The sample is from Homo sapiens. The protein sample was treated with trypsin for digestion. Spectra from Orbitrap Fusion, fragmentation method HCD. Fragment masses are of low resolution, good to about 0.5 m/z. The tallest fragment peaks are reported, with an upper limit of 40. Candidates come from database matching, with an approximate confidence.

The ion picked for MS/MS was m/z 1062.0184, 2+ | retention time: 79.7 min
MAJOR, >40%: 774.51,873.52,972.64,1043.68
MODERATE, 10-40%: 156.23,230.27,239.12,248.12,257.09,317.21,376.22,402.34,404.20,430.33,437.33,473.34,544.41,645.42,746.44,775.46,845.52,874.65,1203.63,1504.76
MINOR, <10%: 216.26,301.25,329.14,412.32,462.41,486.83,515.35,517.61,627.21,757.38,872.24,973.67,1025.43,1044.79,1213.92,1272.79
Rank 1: [TMT6plex]-SINTEVVAC[Carbamidomethyl]SVDSQFTH
ID confidence: 0.99
Next best: nothing close
Formula: C87[13C]4H144N23[15N]O32S; Monoisotopic mass: 2122.0204 Da; Precursor error: +0.9 ppm; Intensity explained: 79%; From protein: Peroxiredoxin-4 (PRDX4, Q13162); Protein positions: 140-156; Taxon: Homo sapiens; Observed mass: 2122.022 Da; Cleavage: one end was not made by the enzyme
Explained peaks: 156.23: y1, 239.12: y2-18, 257.09: y2, 317.21: b1, 402.34: a2, 404.20: y3, 412.32: b2-18, 430.33: b2, 515.35: y4-17, 544.41: b3, 645.42: b4, 746.44: a5, 757.38: b5-17, 774.51: b5, 775.46: b5 M+1, 845.52: a6, 873.52: b6, 874.65: b6 M+1, 972.64: b7, 973.67: b7 M+1, 1043.68: b8, 1044.79: b8 M+1, 1203.63: b9, 1272.79: b10-18, 1504.76: b12